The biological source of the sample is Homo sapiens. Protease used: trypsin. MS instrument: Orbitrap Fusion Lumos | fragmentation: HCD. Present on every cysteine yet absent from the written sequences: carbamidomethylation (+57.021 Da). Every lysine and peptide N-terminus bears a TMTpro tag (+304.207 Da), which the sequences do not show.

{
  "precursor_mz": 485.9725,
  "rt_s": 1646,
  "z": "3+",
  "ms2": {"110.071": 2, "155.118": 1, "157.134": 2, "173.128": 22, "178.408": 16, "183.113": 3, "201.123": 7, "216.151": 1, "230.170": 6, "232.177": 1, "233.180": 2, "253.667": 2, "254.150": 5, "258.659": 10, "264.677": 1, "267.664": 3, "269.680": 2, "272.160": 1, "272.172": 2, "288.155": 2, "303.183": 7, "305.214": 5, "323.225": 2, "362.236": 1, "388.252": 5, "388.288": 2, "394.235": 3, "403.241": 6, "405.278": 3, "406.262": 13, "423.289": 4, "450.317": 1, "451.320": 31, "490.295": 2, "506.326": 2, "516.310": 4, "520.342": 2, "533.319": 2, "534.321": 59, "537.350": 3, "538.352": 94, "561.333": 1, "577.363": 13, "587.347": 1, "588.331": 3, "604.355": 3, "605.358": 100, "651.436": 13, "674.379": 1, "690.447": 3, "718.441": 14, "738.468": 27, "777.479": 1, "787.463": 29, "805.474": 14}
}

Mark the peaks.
[(605.358, "b3+"), (538.352, "y2+"), (534.321, "b2+"), (451.320, "y1+"), (787.463, "b5-H2O+"), (738.468, "y4+"), (173.128, "int IS-CO"), (805.474, "b5+"), (718.441, "b4+"), (651.436, "y3+"), (577.363, "a3+"), (406.262, "b1+"), (201.123, "int IS"), (305.214, "cleaved tag"), (254.150, "int AIS-H2O"), (516.310, "b2-H2O+"), (183.113, "int IS-H2O"), (690.447, "a4+"), (588.331, "b3-NH3+"), (506.326, "a2+"), (520.342, "y2-H2O+"), (269.680, "y2++"), (288.155, "int SIS"), (777.479, "a5+"), (272.160, "int AIS"), (587.347, "b3-H2O+")]

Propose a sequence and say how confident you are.
1) TQAISISK	99%